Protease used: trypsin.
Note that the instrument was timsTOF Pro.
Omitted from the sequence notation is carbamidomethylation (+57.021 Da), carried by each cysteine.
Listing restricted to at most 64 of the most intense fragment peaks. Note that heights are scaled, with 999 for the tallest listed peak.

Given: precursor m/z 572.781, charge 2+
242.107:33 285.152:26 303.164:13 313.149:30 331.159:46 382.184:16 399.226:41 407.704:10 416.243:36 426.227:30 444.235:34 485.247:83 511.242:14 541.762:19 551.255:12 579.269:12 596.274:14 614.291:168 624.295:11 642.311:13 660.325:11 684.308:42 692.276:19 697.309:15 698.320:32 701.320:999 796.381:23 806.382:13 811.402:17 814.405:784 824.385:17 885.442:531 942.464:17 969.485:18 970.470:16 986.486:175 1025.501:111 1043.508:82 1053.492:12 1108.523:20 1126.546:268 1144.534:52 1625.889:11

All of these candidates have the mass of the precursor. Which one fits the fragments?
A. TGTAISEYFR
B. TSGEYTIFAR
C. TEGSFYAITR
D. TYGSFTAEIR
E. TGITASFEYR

A, namely TGTAISEYFR. Matching the b and y ions to the spectrum gives 9 for A, 2 for B, 2 for C, 2 for D and 5 for E.

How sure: near certain, 99%
Matched peaks: {"303.164": "a(4)", "313.149": "b(4)-H2O", "331.159": "b(4)", "407.704": "y(6) 2+", "426.227": "b(5)-H2O", "485.247": "y(3)", "596.274": "y(4)-H2O", "614.291": "y(4)", "642.311": "b(7)-H2O", "701.320": "y(5)", "814.405": "y(6)", "885.442": "y(7)", "986.486": "y(8)", "1025.501": "y(9)-H2O", "1043.508": "y(9)"}